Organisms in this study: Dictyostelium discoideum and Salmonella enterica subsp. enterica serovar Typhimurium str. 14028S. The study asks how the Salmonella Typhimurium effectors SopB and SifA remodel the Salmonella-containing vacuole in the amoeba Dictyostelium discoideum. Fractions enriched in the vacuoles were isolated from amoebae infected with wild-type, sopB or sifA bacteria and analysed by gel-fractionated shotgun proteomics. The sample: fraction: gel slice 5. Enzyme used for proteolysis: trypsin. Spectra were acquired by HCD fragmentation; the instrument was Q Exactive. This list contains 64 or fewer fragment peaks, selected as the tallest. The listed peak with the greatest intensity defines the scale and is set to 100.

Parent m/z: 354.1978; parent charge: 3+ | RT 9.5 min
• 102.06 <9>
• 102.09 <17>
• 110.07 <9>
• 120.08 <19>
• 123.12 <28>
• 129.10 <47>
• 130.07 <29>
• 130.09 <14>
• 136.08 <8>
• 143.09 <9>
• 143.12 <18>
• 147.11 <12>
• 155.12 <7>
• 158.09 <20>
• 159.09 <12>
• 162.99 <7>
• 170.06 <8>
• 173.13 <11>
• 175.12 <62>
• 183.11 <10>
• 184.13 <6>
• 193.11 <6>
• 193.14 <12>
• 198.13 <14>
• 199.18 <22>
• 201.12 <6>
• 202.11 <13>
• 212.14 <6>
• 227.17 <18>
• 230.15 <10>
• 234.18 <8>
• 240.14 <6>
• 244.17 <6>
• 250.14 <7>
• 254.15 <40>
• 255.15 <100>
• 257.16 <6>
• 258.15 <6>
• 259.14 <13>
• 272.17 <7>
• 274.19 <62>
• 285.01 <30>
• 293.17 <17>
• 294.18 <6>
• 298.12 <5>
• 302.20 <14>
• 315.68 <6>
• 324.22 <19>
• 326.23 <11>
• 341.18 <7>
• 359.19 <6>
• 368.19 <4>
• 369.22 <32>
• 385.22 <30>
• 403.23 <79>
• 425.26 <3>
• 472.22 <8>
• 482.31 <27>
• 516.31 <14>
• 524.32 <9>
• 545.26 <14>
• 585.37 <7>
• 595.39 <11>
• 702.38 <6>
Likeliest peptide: TKEWLEVR
Certainty: 99%
Chemical formula: C48H77N13O14
Cleavages seen: 6 of 7
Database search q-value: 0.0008
From protein: Probable methylmalonate-semialdehyde/malonate-semialdehyde dehydrogenase [acylating], mitochondrial (mmsdh, Q54I10)
Protein positions: 43-50
Organism: Dictyostelium discoideum
Observed mass: 1059.572 Da
Peaks accounted for:
175.12 y(1) +R
274.19 y(2) +V
403.23 y(3) +E
516.31 y(4) +L
702.38 y(5) +W
230.15 b(2) +TK
359.19 b(3) +E
545.26 b(4) +W
158.09 y(1)-NH3
257.16 y(2)-NH3
385.22 y(3)-H2O
193.11 y(3)-H2O(2+)
212.14 b(2)-H2O
341.18 b(3)-H2O
102.06 Imm-E
159.09 Imm-W